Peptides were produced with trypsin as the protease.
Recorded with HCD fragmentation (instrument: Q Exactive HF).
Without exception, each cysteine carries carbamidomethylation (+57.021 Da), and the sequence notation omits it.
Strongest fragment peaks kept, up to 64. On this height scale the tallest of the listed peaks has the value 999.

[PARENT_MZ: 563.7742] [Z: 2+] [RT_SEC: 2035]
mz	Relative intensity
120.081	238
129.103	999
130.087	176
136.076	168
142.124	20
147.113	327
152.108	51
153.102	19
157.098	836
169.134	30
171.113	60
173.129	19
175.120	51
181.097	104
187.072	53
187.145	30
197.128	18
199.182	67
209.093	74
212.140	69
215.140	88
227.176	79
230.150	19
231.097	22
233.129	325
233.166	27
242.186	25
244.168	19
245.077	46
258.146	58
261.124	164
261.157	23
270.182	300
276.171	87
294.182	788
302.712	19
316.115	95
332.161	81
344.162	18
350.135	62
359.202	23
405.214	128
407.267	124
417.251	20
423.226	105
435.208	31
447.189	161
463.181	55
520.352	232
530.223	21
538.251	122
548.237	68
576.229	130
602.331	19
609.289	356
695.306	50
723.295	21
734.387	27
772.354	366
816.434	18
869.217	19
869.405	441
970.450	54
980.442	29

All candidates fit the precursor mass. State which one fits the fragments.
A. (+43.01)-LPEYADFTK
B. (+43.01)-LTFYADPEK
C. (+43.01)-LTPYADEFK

(C)
Ion types: b and y; matched: 4 for A, 8 for B and 12 for C.

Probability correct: 90%
Fragment matches:
mz,ion
120.081,imm. F
129.103,a1
130.087,y1-NH3
136.076,imm. Y
147.113,y1
157.098,b1
187.072,int(AD)
230.150,a2
233.129,int(PY-CO)
245.077,int(DE)
258.146,b2
261.124,int(PY)
276.171,y2-H2O
294.182,y2
316.115,int(ADE)
332.161,int(PYA)
350.135,int(YAD)
405.214,y3-H2O
423.226,y3
435.208,y7++
447.189,int(PYAD)
463.181,int(ADEF)
538.251,y4
576.229,int(PYADE)
609.289,y5
772.354,y6
869.405,y7
970.450,y8
980.442,b8